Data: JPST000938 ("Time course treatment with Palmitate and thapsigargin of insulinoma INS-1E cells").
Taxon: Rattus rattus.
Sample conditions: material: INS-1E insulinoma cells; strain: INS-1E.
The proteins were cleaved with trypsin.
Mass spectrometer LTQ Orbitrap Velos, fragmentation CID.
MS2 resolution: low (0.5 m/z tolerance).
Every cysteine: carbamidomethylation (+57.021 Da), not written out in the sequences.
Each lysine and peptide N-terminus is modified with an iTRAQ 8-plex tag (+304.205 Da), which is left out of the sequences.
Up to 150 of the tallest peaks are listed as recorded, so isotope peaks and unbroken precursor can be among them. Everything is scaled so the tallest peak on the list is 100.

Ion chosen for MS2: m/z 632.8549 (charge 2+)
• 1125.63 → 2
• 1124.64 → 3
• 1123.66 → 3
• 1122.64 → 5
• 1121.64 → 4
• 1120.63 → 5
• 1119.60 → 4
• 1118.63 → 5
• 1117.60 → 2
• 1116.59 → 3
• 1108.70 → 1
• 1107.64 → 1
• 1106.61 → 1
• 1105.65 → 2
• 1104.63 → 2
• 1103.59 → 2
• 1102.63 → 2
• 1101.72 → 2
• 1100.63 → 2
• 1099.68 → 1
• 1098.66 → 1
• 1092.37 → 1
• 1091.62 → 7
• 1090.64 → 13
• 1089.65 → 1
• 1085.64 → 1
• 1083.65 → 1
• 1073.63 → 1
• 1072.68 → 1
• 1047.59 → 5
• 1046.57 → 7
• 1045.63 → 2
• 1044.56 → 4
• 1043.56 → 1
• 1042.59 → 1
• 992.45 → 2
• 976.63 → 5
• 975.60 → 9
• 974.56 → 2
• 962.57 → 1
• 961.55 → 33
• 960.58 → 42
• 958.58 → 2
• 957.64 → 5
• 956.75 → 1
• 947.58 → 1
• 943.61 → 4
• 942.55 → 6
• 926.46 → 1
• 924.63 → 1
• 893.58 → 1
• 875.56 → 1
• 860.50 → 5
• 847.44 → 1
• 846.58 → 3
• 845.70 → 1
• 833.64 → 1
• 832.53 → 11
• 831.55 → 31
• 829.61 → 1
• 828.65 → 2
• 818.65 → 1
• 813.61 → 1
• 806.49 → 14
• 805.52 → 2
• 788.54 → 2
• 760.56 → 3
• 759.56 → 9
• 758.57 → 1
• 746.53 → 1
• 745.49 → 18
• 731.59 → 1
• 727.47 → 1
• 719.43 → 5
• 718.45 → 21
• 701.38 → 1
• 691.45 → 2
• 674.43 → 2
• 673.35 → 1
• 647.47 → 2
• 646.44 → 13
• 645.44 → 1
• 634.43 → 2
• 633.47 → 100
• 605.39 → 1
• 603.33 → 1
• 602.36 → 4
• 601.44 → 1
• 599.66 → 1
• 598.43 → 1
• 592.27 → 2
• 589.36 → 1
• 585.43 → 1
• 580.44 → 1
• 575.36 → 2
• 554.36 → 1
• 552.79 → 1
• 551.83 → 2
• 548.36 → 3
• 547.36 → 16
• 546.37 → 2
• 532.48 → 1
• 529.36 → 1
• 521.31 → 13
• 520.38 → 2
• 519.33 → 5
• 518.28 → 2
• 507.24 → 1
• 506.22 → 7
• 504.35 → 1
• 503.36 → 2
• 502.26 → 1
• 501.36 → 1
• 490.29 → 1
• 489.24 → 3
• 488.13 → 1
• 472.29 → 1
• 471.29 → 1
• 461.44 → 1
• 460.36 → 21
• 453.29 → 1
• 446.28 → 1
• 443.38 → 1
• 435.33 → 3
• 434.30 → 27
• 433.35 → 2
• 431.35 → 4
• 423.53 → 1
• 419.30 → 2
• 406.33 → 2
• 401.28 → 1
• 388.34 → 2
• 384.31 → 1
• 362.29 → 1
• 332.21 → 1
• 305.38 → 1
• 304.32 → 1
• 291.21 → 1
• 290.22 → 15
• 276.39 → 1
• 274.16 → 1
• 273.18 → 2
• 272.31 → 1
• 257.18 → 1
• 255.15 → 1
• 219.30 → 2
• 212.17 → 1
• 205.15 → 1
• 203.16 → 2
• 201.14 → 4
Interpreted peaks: 273.18 y2-NH3, 290.22 y2, 406.33 a1, 419.30 y3, 434.30 b1, 435.33 b1 13C, 489.24 y4-NH3, 490.29 y4-NH3 13C, 506.22 y4, 507.24 y4 13C, 519.33 a2, 547.36 b2, 548.36 b2 13C, 602.36 y5-NH3, 603.33 y5-NH3 13C, 646.44 b3, 647.47 b3 13C, 701.38 y6-NH3, 718.45 y6, 719.43 y6 13C, 759.56 b4, 760.56 b4 13C, 828.65 b5-H2O, 829.61 b5-H2O 13C, 831.55 y7, 832.53 y7 13C, 846.58 b5, 847.44 b5 13C, 957.64 b6-H2O, 958.58 b6-H2O 13C, 975.60 b6, 976.63 b6 13C, 1072.68 b7-H2O, 1073.63 b7-H2O 13C, 1090.64 b7, 1091.62 b7 13C
Proposed peptide: EIVLSEDR (tentative, 50%); else ELVLSEDR (tentative, 50%)